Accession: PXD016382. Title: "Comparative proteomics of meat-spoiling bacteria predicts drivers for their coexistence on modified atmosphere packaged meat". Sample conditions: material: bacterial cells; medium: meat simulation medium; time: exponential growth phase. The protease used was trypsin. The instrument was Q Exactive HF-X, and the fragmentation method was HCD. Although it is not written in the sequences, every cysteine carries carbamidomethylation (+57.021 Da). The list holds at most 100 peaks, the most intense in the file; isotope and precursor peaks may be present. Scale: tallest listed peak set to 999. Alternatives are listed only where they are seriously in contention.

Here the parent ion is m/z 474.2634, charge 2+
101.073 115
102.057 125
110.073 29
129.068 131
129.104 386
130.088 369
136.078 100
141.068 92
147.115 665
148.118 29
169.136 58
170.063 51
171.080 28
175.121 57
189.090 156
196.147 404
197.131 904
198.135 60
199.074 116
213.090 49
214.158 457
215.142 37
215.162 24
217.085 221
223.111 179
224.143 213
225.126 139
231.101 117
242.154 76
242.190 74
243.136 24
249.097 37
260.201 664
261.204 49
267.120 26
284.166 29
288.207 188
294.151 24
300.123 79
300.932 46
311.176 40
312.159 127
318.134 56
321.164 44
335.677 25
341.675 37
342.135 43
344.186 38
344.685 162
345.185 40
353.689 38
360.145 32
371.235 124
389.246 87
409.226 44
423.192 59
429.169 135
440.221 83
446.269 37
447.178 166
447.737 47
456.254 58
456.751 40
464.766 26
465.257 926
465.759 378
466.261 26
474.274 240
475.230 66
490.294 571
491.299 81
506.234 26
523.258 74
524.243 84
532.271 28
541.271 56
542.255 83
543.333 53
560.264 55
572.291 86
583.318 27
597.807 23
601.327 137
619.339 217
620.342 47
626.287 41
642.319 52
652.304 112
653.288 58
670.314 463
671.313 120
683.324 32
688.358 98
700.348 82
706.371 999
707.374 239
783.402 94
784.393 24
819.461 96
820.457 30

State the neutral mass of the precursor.
That works out to 946.512 Da: (m/z − 1.00728) × 2.

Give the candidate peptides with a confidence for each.
QLSETEIK (99%)

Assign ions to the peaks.
a(1) 101.073, imm. E 102.057, y(1)-H2O 129.104, y(1)-NH3 130.088, y(1) 147.115, y(1) isotope 148.118, int SE-CO 189.090, int SE-H2O 199.074, int ET-H2O 213.090, a(2) 214.158, int EI-CO 215.142, a(2) isotope 215.162, int SE 217.085, b(2)-H2O 224.143, b(2)-NH3 225.126, int ET 231.101, b(2) 242.154, y(2)-H2O 242.190, int EI 243.136, y(2) 260.201, y(2) isotope 261.204, int SET-H2O 300.123, b(3)-H2O 311.176, b(3)-NH3 312.159, int SET 318.134, int ETE-H2O 342.135, int TEI 344.186, y(6)-H2O^2+ 344.685, y(6)-H2O^2+ isotope 345.185, y(6)^2+ 353.689, int ETE 360.145, y(3)-H2O 371.235, y(3) 389.246, b(4)-H2O 440.221, int SETE 447.178, p-H2O^2+ 465.257, p-H2O^2+ isotope 465.759, p-H2O^2+ 2nd isotope 466.261, y(4) 490.294, y(4) isotope 491.299, b(5)-H2O 541.271, b(5)-NH3 542.255, y(5)-H2O 601.327, y(5) 619.339, y(5) isotope 620.342, b(6)-H2O 670.314, b(6)-H2O isotope 671.313, y(6)-H2O 688.358, y(6) 706.371, y(6) isotope 707.374, b(7)-H2O 783.402, y(7) 819.461, y(7) isotope 820.457

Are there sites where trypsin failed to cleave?
Missed sites: 0.

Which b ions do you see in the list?
b2.

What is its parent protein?
Aspartyl-tRNA amidotransferase (CKN69_09715, A0A2R7ZZX7, Carnobacterium divergens), residues 93 to 100.

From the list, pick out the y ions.
y1, y2, y3, y4, y5, y6 and y7.